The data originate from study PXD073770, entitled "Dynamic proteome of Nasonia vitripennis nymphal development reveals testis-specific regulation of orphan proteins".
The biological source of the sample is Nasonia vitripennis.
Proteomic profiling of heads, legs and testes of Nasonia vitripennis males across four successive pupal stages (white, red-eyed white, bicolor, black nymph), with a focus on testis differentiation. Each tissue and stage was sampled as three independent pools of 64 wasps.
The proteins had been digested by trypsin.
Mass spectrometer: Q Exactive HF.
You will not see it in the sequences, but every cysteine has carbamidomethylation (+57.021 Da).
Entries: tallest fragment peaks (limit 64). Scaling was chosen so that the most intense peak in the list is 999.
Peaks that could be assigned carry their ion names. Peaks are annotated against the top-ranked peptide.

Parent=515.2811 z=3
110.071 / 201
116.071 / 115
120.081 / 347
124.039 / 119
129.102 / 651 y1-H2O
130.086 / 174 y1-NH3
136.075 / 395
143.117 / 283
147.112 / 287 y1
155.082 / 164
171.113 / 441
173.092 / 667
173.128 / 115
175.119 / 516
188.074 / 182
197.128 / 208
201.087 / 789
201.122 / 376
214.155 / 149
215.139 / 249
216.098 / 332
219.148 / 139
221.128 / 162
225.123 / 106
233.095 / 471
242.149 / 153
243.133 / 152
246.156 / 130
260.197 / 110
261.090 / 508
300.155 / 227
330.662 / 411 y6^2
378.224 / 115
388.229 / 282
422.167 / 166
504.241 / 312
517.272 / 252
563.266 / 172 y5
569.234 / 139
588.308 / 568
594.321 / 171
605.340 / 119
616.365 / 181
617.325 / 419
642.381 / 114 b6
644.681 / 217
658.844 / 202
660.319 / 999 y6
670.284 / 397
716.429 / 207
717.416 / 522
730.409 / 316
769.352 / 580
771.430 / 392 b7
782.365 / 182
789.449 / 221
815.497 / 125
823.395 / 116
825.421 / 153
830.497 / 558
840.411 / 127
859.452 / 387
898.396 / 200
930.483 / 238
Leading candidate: LKGETIEIPTDAEK, good
PTMs: none
Molecular formula: C67H114N16O25
Theoretical neutral mass: 1542.8141 Da
Share of listed intensity explained: 17%
Cleavages seen: 5 of 13
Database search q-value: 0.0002
Neutral mass: 1542.821 Da
Residues the ladder does not order: L1-I6, T10-E13